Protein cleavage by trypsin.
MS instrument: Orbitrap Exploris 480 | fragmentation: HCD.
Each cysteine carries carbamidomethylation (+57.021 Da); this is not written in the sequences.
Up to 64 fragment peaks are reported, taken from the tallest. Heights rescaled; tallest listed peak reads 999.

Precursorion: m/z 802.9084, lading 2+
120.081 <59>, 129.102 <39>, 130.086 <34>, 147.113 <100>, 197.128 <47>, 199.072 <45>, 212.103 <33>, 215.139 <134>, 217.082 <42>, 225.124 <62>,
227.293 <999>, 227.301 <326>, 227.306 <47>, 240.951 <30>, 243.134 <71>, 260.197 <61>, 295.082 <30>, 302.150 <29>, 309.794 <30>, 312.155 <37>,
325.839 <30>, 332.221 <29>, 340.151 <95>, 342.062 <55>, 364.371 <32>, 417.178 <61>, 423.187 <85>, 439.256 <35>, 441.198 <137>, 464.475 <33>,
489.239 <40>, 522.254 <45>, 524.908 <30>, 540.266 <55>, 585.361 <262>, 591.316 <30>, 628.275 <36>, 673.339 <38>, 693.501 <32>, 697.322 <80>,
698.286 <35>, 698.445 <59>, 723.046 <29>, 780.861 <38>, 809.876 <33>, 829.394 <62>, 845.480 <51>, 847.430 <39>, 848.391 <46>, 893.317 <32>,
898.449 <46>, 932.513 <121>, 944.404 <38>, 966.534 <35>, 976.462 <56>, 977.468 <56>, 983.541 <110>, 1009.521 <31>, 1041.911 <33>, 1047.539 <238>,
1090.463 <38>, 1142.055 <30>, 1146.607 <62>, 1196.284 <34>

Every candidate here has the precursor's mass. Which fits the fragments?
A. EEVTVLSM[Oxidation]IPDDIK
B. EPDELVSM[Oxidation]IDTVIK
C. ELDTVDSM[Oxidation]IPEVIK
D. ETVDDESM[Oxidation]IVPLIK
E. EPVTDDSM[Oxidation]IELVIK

Option C. Number of matched b and y ions: 5 for A, 2 for B, 9 for C, 2 for D and 2 for E.

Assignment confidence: 99%
Labelled peaks: 147.11 (y1), 260.20 (y2), 585.36 (y5), 698.45 (y6), 845.48 (y7), 932.51 (y8), 1047.54 (y9), 1146.61 (y10), 243.13 (b2), 129.10 (y1-H2O), 130.09 (y1-NH3), 983.54 (y9-CH4SO), 225.12 (b2-H2O), 340.15 (b3-H2O), 441.20 (b4-H2O), 540.27 (b5-H2O), 215.14 (a2), 439.26 (int(IPEV))